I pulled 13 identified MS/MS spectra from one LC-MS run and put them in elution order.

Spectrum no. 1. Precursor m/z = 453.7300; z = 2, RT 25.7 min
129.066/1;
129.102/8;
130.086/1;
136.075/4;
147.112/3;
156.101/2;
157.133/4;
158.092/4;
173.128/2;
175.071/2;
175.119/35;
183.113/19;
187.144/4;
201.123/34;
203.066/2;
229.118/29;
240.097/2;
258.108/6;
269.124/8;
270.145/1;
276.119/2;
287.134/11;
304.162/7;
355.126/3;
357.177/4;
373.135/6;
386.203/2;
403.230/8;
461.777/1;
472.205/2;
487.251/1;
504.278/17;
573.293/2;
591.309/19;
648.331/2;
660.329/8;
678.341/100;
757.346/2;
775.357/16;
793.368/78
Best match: IDSSTVER
Certainty: secure
Calculated monoisotopic mass: 905.4454 Da; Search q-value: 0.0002
Peak labels:
  158.09 y1-NH3+
  175.07 int(SS)
  175.12 y1+
  201.12 a2+
  203.07 int(DS)
  229.12 b2+
  258.11 int(SST-H2O)
  276.12 int(SST)
  287.13 y2-NH3+
  304.16 y2+
  386.20 y3-NH3+
  403.23 y3+
  487.25 y4-NH3+
  504.28 y4+
  573.29 y5-H2O+
  591.31 y5+
  660.33 y6-H2O+
  678.34 y6+
  775.36 y7-H2O+
  793.37 y7+

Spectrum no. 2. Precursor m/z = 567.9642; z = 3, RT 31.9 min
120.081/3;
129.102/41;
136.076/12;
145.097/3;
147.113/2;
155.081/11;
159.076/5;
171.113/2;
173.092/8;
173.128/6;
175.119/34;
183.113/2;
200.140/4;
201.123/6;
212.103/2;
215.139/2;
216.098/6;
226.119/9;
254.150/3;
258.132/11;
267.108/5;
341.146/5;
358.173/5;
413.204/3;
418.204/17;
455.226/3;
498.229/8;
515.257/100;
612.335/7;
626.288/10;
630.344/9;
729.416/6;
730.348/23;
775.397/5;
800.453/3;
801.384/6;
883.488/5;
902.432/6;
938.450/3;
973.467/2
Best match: AKESLTVATASQPGADR
Certainty: secure
Calculated monoisotopic mass: 1700.8693 Da; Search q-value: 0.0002
Peak labels:
  145.10 int(AT-CO)
  155.08 int(PG)
  159.08 int(AS)
  171.11 int(VA)
  173.09 int(AT)
  173.13 int(SL-CO)
  175.12 y1+
  183.11 b2-NH3+
  200.14 b2+
  201.12 int(SL)
  215.14 int(LT)
  216.10 int(SQ)
  226.12 int(QP)
  258.13 y5++
  341.15 int(PGAD)
  418.20 y4+
  498.23 y5-NH3+
  515.26 y5+
  612.34 b6-H2O+
  626.29 y6-NH3+
  630.34 b6+
  729.42 b7+
  730.35 y7+
  800.45 b8+
  801.38 y8+
  883.49 b9-H2O+
  902.43 y9+
  973.47 y10+

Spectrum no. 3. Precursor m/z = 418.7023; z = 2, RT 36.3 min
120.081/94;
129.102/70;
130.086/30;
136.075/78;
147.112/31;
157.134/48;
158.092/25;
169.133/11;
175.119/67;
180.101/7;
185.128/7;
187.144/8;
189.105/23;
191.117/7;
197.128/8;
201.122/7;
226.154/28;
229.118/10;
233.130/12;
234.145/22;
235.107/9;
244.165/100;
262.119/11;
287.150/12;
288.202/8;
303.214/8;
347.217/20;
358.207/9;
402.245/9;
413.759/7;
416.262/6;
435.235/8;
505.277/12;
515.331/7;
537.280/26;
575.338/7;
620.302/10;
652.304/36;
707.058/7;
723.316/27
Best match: LCDFNPK
Certainty: secure
Calculated monoisotopic mass: 835.3898 Da; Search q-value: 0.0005
Peak labels:
  120.08 immonium F
  129.10 y1-H2O+
  130.09 y1-NH3+
  147.11 y1+
  189.11 a2+
  226.15 y2-H2O+
  244.17 y2+
  358.21 y3+
  505.28 y4+
  620.30 y5+
  723.32 y6+

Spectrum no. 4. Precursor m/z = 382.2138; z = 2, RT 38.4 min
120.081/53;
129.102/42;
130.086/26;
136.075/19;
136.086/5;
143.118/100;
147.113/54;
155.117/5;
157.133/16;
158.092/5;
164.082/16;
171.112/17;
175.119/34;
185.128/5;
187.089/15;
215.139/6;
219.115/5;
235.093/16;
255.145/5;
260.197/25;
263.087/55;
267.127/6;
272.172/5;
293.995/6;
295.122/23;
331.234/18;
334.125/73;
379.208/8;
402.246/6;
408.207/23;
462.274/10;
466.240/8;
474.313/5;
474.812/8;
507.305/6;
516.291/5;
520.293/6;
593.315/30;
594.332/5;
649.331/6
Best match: AVMMAIK
Certainty: secure
Calculated monoisotopic mass: 762.4132 Da; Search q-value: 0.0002
Peak labels:
  129.10 y1-H2O+
  130.09 y1-NH3+
  143.12 a2+
  147.11 y1+
  171.11 b2+
  260.20 y2+
  331.23 y3+
  334.13 int(MMA)
  462.27 y4+
  593.32 y5+

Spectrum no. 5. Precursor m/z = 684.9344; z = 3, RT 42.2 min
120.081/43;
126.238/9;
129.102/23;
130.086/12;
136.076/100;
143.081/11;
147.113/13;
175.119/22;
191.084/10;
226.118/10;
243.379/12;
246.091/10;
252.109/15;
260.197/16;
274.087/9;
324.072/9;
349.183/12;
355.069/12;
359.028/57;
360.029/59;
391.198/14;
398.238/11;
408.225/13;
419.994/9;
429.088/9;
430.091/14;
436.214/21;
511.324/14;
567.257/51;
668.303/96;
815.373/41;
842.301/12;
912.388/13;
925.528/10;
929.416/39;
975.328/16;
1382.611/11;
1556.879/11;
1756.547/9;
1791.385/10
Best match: GGHM[Oxidation]DDGGYSMNFTMSSSR
Certainty: probable
Calculated monoisotopic mass: 2051.7772 Da; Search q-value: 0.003
Peak labels:
  120.08 immonium F
  136.08 immonium Y
  175.12 y1+
  246.09 int(MN)
  252.11 b3+
  349.18 y3+
  436.21 y4+
  567.26 y5+
  668.30 y6+
  815.37 y7+
  842.30 b9-CH4SO+
  912.39 y8-NH3+
  929.42 y8+
  975.33 b10-H2O+

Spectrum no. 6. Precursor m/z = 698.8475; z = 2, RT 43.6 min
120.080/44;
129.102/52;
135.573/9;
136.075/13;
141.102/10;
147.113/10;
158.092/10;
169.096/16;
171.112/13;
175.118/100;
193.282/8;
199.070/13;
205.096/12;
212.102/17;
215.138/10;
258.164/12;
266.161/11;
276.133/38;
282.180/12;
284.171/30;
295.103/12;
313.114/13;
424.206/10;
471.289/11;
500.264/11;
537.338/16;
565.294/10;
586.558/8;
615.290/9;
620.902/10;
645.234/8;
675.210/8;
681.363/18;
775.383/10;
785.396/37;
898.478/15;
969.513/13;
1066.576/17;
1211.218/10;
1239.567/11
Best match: ESNPALGIDCLHK
Certainty: secure
Calculated monoisotopic mass: 1395.6816 Da; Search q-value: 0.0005
Peak labels:
  129.10 y1-H2O+
  147.11 y1+
  199.07 b2-H2O+
  266.16 y2-H2O+
  282.18 int(PAL)
  284.17 y2+
  313.11 b3-H2O+
  500.26 y4+
  615.29 y5+
  785.40 y7+
  898.48 y8+
  969.51 y9+
  1066.58 y10+

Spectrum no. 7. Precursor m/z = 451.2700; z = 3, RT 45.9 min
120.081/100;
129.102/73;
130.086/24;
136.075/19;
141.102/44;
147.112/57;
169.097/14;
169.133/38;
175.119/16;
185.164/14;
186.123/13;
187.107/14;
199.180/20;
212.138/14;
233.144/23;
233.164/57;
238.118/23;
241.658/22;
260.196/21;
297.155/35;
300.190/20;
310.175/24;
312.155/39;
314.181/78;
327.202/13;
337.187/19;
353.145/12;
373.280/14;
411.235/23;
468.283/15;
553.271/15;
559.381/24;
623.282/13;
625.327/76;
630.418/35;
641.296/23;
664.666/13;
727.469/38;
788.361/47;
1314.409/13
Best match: KGQPVDPASVLLK
Certainty: secure
Calculated monoisotopic mass: 1350.7871 Da; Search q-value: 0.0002
Peak labels:
  129.10 y1-H2O+
  130.09 y1-NH3+
  147.11 y1+
  169.10 b2-NH3+
  186.12 b2+
  260.20 y2+
  297.16 b3-NH3+
  300.19 int(SVL)
  312.16 int(PVD)
  314.18 b3+
  373.28 y3+
  411.24 b4+
  468.28 int(PASVL)
  559.38 y5+
  625.33 b6+
  630.42 y6+
  727.47 y7+

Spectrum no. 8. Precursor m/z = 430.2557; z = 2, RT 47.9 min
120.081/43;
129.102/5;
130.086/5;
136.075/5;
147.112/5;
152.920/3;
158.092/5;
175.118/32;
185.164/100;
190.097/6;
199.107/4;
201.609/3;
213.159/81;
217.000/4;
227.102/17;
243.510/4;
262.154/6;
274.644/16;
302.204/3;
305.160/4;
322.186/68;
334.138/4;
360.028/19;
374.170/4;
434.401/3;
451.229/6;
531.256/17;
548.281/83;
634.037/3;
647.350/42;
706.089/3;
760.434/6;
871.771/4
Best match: VLVPEFR
Certainty: secure
Calculated monoisotopic mass: 858.4963 Da; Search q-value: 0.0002
Peak labels:
  120.08 immonium F
  158.09 y1-NH3+
  175.12 y1+
  185.16 a2+
  199.11 int(PE-CO)
  213.16 b2+
  227.10 int(PE)
  274.64 y4++
  305.16 y2-NH3+
  322.19 y2+
  374.17 int(PEF)
  451.23 y3+
  531.26 y4-NH3+
  548.28 y4+
  647.35 y5+
  760.43 y6+

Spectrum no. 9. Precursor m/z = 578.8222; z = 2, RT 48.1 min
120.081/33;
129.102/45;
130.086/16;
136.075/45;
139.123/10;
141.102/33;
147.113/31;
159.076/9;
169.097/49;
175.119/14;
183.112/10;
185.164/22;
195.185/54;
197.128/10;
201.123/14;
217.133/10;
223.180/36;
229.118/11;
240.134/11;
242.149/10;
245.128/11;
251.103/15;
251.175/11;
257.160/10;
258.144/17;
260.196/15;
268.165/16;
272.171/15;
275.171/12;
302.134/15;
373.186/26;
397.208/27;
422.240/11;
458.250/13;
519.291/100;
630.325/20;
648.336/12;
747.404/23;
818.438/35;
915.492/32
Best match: GALPAVEPFQK
Certainty: secure
Calculated monoisotopic mass: 1155.6288 Da; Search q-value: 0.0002
Peak labels:
  120.08 immonium F
  129.10 y1-H2O+
  130.09 y1-NH3+
  141.10 int(PA-CO)
  147.11 y1+
  169.10 int(PA)
  201.12 int(VE-CO)
  217.13 int(PF-CO)
  229.12 int(VE)
  242.15 b3+
  245.13 int(PF)
  257.16 y2-H2O+
  258.14 y2-NH3+
  268.17 int(PAV)
  275.17 y2+
  373.19 int(PFQ)
  397.21 int(PAVE)
  422.24 y3+
  458.25 y8++
  519.29 y4+
  630.33 y5-H2O+
  648.34 y5+
  747.40 y6+
  818.44 y7+
  915.49 y8+

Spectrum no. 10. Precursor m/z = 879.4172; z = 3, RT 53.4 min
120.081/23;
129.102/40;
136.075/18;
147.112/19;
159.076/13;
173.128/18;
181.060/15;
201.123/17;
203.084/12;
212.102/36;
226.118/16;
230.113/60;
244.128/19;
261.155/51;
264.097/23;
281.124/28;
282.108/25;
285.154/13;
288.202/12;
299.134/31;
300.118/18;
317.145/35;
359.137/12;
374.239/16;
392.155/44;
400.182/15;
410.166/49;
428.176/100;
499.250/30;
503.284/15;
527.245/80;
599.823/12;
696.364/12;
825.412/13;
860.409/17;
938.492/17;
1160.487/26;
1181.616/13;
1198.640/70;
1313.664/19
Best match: [Gln->pyro-Glu]-QSTQVMAASMSAFDPLKNQDEINK
Certainty: probable
Calculated monoisotopic mass: 2635.2258 Da; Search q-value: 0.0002
Peak labels:
  120.08 immonium F
  129.10 y1-H2O+
  147.11 y1+
  159.08 int(AS)
  181.06 b2-H2O+
  203.08 int(MA)
  212.10 int(TQ-H2O)
  230.11 int(TQ)
  244.13 y2-NH3+
  261.16 y2+
  282.11 b3-H2O+
  299.13 int(STQ-H2O)
  300.12 b3+
  317.15 int(STQ)
  374.24 y3+
  400.18 a4+
  410.17 b4-H2O+
  428.18 b4+
  499.25 a5+
  503.28 y4+
  527.25 b5+
  599.82 y10++
  696.36 int(PLKNQD)
  860.41 y7+
  1181.62 y10-NH3+
  1198.64 y10+
  1313.66 y11+

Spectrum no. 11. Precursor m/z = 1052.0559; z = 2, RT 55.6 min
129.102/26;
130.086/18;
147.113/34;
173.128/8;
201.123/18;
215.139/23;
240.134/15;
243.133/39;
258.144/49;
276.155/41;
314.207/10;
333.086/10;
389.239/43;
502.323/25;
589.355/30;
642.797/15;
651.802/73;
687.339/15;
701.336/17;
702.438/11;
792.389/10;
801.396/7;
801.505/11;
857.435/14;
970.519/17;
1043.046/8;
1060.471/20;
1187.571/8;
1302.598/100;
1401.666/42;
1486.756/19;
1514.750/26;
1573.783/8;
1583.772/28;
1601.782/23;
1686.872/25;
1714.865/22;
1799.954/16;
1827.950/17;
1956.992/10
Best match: IETELRDICNDVLSLLEK
Certainty: secure
Calculated monoisotopic mass: 2102.0929 Da; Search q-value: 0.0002
Peak labels:
  129.10 y1-H2O+
  130.09 y1-NH3+
  147.11 y1+
  173.13 int(LS-CO)
  201.12 int(LS)
  215.14 a2+
  243.13 b2+
  258.14 y2-H2O+
  276.16 y2+
  314.21 int(LSL)
  333.09 int(CND)
  389.24 y3+
  502.32 y4+
  589.36 y5+
  642.80 b11-H2O++
  651.80 b11++
  701.34 b12++
  702.44 y6+
  792.39 b14-H2O++
  801.40 b14++
  801.51 y7+
  857.44 b7+
  970.52 b8+
  1043.05 precursor-H2O++
  1187.57 b10+
  1302.60 b11+
  1401.67 b12+
  1486.76 a13+
  1514.75 b13+
  1573.78 a14+
  1583.77 b14-H2O+
  1601.78 b14+
  1686.87 a15+
  1714.87 b15+
  1799.95 a16+
  1827.95 b16+
  1956.99 b17+

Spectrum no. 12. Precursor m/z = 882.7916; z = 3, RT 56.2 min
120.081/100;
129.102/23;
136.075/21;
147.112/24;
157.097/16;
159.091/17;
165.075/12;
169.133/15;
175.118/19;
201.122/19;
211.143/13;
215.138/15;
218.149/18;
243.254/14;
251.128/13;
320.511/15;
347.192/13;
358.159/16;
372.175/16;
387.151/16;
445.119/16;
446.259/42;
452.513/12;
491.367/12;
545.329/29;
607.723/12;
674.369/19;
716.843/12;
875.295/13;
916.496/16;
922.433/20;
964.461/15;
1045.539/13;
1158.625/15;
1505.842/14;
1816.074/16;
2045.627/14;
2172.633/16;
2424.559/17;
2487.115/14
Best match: SPSDLWKEDLAVFIEELEVVEAK
Certainty: probable
Calculated monoisotopic mass: 2645.3476 Da; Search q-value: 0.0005
Peak labels:
  120.08 immonium F
  129.10 y1-H2O+
  147.11 y1+
  157.10 a2+
  159.09 immonium W
  201.12 y2-NH3+
  218.15 y2+
  347.19 y3+
  358.16 int(EDL)
  372.18 int(IEE)
  387.15 b4+
  446.26 y4+
  545.33 y5+
  674.37 y6+
  916.50 y8+
  1045.54 y9+
  1158.63 y10+

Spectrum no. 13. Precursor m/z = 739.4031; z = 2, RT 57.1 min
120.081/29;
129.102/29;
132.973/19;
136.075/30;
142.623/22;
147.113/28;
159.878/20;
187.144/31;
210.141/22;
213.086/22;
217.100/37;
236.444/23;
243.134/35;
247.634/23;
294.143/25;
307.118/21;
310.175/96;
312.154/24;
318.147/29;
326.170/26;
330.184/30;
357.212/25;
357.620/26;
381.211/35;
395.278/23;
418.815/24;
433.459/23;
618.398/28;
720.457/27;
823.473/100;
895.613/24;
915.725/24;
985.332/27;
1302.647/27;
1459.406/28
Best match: [Gln->pyro-Glu]-QSLETICLLLAYK
Certainty: secure
Calculated monoisotopic mass: 1476.7898 Da; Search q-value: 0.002
Peak labels:
  129.10 y1-H2O+
  136.08 immonium Y
  147.11 y1+
  294.14 b3-H2O+
  310.18 y2+
  312.15 b3+
  318.15 int(TIC)
  330.18 int(ICL)
  381.21 y3+
  720.46 y6+
  823.47 y7+

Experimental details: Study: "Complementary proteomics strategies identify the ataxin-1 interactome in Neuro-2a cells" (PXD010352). Organism: Mus musculus. Transient transfection, RIPA lysis, streptavidin or GFP-trap agarose pulldown, on-bead or TFE-elution trypsin digestion; nano-RP C18 LC-MS/MS on Q Exactive Plus, positive mode, top-15 DDA. Recorded for this sample: strain: Neuro-2a; material: cell lysate pulldown; genotype: GFP-ataxin-1[85Q] expression; treatment: arsenite; dose: 300 uM; time: 1 h arsenite after 24 h transfection; extract: GFP-trap pulldown. The digest was prepared with trypsin.